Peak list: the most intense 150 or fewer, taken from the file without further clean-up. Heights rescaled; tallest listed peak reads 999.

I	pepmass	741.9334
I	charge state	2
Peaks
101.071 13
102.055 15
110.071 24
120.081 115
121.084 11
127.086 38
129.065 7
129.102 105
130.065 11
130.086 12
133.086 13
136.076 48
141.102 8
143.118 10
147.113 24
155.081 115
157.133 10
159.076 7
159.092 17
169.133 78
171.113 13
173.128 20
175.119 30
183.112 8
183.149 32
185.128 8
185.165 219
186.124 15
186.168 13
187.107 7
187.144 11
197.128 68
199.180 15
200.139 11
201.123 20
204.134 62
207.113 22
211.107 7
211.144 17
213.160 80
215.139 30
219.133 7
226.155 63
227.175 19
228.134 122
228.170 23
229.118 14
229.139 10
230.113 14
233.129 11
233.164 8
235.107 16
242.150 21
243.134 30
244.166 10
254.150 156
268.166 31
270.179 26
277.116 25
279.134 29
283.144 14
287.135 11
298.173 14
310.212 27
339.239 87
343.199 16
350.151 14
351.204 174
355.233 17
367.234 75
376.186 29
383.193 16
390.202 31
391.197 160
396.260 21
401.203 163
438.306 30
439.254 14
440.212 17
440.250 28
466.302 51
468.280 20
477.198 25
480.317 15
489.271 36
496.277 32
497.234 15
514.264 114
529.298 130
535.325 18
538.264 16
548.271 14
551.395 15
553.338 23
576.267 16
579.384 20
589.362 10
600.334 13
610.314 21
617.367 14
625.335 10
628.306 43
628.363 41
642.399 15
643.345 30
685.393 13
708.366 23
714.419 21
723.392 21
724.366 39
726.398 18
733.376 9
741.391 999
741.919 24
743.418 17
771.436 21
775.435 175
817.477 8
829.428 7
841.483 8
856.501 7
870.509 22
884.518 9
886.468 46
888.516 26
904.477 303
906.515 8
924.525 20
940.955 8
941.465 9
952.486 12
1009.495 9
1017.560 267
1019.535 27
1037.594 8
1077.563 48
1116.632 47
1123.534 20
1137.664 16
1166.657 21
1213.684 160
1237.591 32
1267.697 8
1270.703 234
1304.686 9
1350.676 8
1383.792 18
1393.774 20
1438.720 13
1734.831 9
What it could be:
  VIGPVIEFVKPGID: almost certain
PTMs: none
Calculated mass: 1481.8494 Da
Precursor error: +1.9 ppm
Bond coverage: 10 of 13
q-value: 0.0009
Annotated peaks:
m/z 102.055: imm E
m/z 120.081: imm F
m/z 121.084: imm F 13C
m/z 127.086: int GP-CO
m/z 143.118: int IG-CO
m/z 155.081: int GP
m/z 169.133: int PV-CO
m/z 171.113: int IG
m/z 185.165: a2
m/z 186.168: a2 13C
m/z 197.128: int PV
m/z 213.160: b2
m/z 215.139: int IE-CO
m/z 226.155: int KP
m/z 228.170: int VK
m/z 229.118: y2-H2O
m/z 243.134: int IE
m/z 254.150: int GPV
m/z 268.166: int IGP
m/z 270.179: b3
m/z 277.116: int EF
m/z 310.212: int PVI
m/z 339.239: a4
m/z 367.234: b4
m/z 376.186: int EFV
m/z 383.193: y4-H2O
m/z 390.202: int IEF
m/z 396.260: int KPGI
m/z 401.203: y4
m/z 438.306: a5
m/z 439.254: int PVIE
m/z 466.302: b5
m/z 489.271: int VIEF
m/z 529.298: y5
m/z 551.395: a6
m/z 579.384: b6
m/z 628.363: y6
m/z 685.393: int PVIEFV
m/z 775.435: y7
m/z 886.468: y8-H2O
m/z 904.477: y8
m/z 1017.560: y9
m/z 1116.632: y10
m/z 1213.684: y11
m/z 1270.703: y12
m/z 1383.792: y13

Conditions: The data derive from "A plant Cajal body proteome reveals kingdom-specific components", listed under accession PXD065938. Organism: Nicotiana benthamiana. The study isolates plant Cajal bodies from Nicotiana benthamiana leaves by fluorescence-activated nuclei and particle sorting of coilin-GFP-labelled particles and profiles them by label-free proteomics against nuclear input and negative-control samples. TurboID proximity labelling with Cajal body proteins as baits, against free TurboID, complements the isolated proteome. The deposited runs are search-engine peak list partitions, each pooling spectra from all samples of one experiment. For digestion, trypsin was used. Note that fragments of known charge are reported as if singly charged.